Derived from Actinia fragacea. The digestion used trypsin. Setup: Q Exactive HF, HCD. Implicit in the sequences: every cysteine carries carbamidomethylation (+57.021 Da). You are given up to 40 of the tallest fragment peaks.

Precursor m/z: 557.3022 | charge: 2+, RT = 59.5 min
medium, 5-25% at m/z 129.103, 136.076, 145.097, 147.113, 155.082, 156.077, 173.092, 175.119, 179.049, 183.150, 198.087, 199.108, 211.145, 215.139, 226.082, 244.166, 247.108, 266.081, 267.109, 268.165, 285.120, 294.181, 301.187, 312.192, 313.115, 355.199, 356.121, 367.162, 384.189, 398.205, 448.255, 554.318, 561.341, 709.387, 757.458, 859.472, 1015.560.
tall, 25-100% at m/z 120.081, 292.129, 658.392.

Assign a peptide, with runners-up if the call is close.
SGFLPTIIEH
P(correct): 0.99
Not ruled out: nothing close

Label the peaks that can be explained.
y1+: 156.077
y2+: 285.120
y3+: 398.205
y6+: 709.387
y6++: 355.199
b3+: 292.129
y2-H2O+: 267.109
int LPT-H2O: 294.181
int LPT: 312.192
int PTIIE: 554.318
imm(F): 120.081